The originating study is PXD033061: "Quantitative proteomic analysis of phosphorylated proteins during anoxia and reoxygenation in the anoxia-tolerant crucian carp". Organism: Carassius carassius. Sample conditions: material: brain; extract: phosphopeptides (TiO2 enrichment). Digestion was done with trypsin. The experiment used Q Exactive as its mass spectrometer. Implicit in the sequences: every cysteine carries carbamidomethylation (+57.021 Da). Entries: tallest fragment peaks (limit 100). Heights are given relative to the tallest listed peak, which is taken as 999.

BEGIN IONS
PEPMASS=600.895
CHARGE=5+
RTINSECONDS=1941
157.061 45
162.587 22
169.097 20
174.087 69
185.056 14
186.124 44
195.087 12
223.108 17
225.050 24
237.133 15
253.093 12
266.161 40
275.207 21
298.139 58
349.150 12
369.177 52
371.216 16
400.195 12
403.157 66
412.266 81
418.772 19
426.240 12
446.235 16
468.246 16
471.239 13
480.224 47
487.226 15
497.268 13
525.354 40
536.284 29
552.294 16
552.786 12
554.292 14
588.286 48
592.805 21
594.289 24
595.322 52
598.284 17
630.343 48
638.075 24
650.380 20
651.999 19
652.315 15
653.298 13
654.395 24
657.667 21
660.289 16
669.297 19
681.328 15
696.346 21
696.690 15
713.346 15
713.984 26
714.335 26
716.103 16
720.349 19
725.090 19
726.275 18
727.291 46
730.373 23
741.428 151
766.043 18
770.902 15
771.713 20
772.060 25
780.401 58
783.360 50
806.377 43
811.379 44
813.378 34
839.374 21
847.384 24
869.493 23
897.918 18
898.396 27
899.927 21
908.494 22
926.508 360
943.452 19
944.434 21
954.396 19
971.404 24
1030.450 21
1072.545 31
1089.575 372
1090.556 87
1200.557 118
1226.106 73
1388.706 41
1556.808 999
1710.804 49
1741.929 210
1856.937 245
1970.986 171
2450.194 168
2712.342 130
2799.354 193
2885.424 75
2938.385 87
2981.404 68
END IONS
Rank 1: NSSYVHGGLDNN(deam)GKPAEAVYGQSEIHKK, probability 70%; NSSYVHGGLDN(deam)NGKPAEAVYGQSEIHKK, probability 10%
The fragments leave the site open.
Fragment assignments (best match): 275.21 is y2 | 412.27 is y3 | 525.35 is y4 | 654.40 is y5 | 741.43 is y6 | 371.22 is y6(2+) | 869.49 is y7 | 926.51 is y8 | 1089.58 is y9 | 630.34 is y11(2+) | 1388.71 is y12 | 730.37 is y13(2+) | 1556.81 is y14 | 1741.93 is y16 | 1856.94 is y17 | 1970.99 is y18 | 657.67 is y18(3+) | 771.71 is y22(3+) | 2450.19 is y23 | 2712.34 is y25 | 2799.35 is y26 | 1030.45 is b10 | 426.24 is y7-H2O(2+) | 908.49 is y8-H2O | 1072.55 is y9-NH3 | 536.28 is y9-H2O(2+) | 185.06 is b2-NH3 | 898.40 is b9-NH3 | 897.92 is b18-H2O(2+) | 174.09 is a2 | 169.10 is int PA | 186.12 is int GK | 195.09 is int HG | 237.13 is int VH | 266.16 is int HK | 298.14 is int PAE | 349.15 is int YGQ | 369.18 is int PAEA | 400.20 is int YVH | 468.25 is int PAEAV | 487.23 is int SYVH